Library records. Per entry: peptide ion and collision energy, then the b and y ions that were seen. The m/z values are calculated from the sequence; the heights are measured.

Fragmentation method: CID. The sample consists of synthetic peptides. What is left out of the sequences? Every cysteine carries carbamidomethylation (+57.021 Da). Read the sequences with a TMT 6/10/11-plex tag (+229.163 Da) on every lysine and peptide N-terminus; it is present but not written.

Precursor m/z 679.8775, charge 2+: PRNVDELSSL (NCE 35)
219.134 = 7 y2
306.166 = 4 y3
406.235 = 100 b5^2+
470.756 = 37 b6^2+
483.324 = 3 b2
527.298 = 59 b7^2+
548.293 = 8 y5
570.814 = 96 b8^2+
597.367 = 7 b3
614.330 = 98 b9^2+
663.320 = 5 y6
696.435 = 3 b4
811.462 = 29 b5
940.505 = 19 b6
1053.589 = 28 b7
1140.621 = 13 b8
1227.653 = 2 b9

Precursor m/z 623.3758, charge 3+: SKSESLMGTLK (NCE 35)
317.202 = 3 b1
324.218 = 1 y4^2+
337.734 = 4 b2^2+
376.276 = 31 y1
381.250 = 3 b3^2+
445.771 = 45 b4^2+
489.360 = 66 y2
545.829 = 100 b6^2+
590.407 = 27 y3
597.834 = 9 y9^2+
611.349 = 54 b7^2+
639.860 = 33 b8^2+
647.429 = 64 y4
674.460 = 3 b2
690.384 = 24 b9^2+
746.926 = 22 b10^2+
761.492 = 1 b3
776.463 = 8 y10^2+
778.469 = 35 y5
890.535 = 2 b4
891.553 = 8 y6
977.567 = 3 b5
978.586 = 14 y7
1090.651 = 6 b6
1194.660 = 1 y9
1221.691 = 1 b7
1278.713 = 1 b8
1492.844 = 2 b10

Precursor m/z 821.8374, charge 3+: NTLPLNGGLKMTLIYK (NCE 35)
344.213 = 8 b1
376.276 = 17 y1
445.261 = 15 b2
499.301 = 2 y6^2+
539.339 = 19 y2
558.345 = 23 b3
652.423 = 14 y3
655.398 = 3 b4
677.930 = 13 y7^2+
733.958 = 19 b10^2+
762.983 = 10 y9^2+
765.507 = 13 y4
768.482 = 10 b5
791.494 = 25 y10^2+
799.479 = 23 b11^2+
848.515 = 7 y11^2+
850.003 = 17 b12^2+
866.555 = 11 y5
882.525 = 7 b6
905.057 = 5 y12^2+
906.544 = 18 b13^2+
939.546 = 4 b7
953.584 = 100 y13^2+
963.087 = 14 b14^2+
996.568 = 4 b8
997.595 = 13 y6
1010.126 = 16 y14^2+
1044.618 = 10 b15^2+
1060.650 = 17 y15^2+
1109.652 = 10 b9
1354.853 = 3 y7
1467.937 = 2 y8
1581.980 = 1 y10
1906.160 = 1 y13